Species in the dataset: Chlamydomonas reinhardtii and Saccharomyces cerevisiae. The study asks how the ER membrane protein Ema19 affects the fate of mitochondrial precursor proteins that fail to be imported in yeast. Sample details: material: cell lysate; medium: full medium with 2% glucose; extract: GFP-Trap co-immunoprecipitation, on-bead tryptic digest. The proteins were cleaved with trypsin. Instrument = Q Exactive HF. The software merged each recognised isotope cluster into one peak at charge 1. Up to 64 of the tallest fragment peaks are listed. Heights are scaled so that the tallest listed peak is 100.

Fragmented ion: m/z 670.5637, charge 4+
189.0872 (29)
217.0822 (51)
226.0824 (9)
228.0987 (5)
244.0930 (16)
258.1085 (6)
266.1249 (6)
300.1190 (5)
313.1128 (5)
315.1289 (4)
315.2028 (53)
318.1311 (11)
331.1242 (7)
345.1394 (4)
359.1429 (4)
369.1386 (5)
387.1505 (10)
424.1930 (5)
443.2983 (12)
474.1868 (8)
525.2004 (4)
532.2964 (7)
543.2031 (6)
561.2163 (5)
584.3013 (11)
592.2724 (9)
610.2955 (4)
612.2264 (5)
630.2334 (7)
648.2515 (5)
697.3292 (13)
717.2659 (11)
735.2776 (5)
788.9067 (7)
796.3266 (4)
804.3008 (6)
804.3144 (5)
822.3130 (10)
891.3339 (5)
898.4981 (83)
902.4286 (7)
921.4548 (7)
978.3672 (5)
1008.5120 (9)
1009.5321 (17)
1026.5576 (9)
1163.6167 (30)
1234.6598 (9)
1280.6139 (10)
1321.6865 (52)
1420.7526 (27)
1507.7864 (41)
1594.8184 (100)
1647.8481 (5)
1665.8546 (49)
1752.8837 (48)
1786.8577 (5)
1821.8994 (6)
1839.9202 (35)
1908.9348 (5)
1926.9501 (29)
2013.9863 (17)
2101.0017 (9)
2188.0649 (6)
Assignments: 189.0872 [a2] | 217.0822 [b2] | 258.1085 [QE internal] | 266.1249 [HQ internal] | 300.1190 [b3-H2O] | 315.2028 [y3] | 318.1311 [b3] | 387.1505 [b4-H2O] | 424.1930 [SAHQ internal] | 443.2983 [y4] | 474.1868 [b5-H2O] | 561.2163 [b6-H2O] | 584.3013 [PTQEK internal] | 648.2515 [b7-H2O] | 735.2776 [b8-H2O] | 788.9067 [y15-H2O 2+] | 822.3130 [b9-H2O] | 898.4981 [y8] | 1009.5321 [y9-NH3] | 1026.5576 [y9] | 1163.6167 [y10] | 1234.6598 [y11] | 1321.6865 [y12] | 1420.7526 [y13] | 1507.7864 [y14] | 1594.8184 [y15] | 1647.8481 [y16-H2O] | 1665.8546 [y16] | 1752.8837 [y17] | 1821.8994 [y18-H2O] | 1839.9202 [y18] | 1908.9348 [y19-H2O] | 1926.9501 [y19] | 2013.9863 [y20] | 2101.0017 [y21] | 2188.0649 [y22]
Sequence: TDTSSSSSSSSASSVSAHQPTQEKPAK
ID confidence: very high, 99%
Modifications: none
Molecular formula: C106H175N33O48
Theoretical neutral mass: 2678.2267 Da
Mass error: -0.4 ppm
Share of listed intensity explained: 81%
Bonds covered: 19 of 26
Organism: Saccharomyces cerevisiae
Residues whose order the peaks leave open: T1-D2, P20-E23, P25-K27